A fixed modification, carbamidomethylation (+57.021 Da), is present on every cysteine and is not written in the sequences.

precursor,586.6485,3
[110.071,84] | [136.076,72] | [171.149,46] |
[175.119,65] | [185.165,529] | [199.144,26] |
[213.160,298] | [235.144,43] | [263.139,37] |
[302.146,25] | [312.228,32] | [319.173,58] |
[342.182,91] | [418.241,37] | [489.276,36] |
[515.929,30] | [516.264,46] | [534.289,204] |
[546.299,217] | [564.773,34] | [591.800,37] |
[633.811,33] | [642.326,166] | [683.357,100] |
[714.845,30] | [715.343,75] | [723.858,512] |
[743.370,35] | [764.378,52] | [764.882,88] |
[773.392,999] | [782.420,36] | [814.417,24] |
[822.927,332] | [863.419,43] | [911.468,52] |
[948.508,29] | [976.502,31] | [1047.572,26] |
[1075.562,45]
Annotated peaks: 175.119 y_1, 319.173 y_3, 418.241 y_4, 489.276 y_5, 546.299 y_6, 683.357 y_7, 342.182 y_7^2+, 782.420 y_8, 911.468 y_9, 534.289 y_10^2+, 591.800 y_11^2+, 642.326 y_12^2+, 723.858 y_13^2+, 773.392 y_14^2+, 515.929 y_14^3+, 822.927 y_15^2+, 213.160 b_2, 312.228 b_3, 976.502 b_8, 302.146 y_3-NH3, 633.811 y_12-NH3^2+, 714.845 y_13-H2O^2+, 715.343 y_13-NH3^2+, 764.882 y_14-NH3^2+, 814.417 y_15-NH3^2+, 185.165 a_2, 948.508 a_8, 171.149 int(VV-CO), 199.144 int(VV), 235.144 int(VY-CO), 263.139 int(VY), 110.071 imm(H), 136.076 imm(Y), 516.264 y_14^3+ 13C
Match: IVVYTDREVHGAVGSR - 99%
Modified residues: none; Elemental formula: C76H124N24O24; Mass error: +0.9 ppm; From protein: Myelin protein P0 (MPZ, P25189); Position in protein: 30-45; Species: Homo sapiens; Order not fixed by the main ion series: G14-S15

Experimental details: The sample material stems from Homo sapiens. Sample details: clinical group: histologically normal; time: adult; material: spinal cord; extract: basic reversed-phase peptide fractionation; method: basic reversed-phase fractionation, LTQ Orbitrap Elite; fraction: 10. Frag. method: HCD.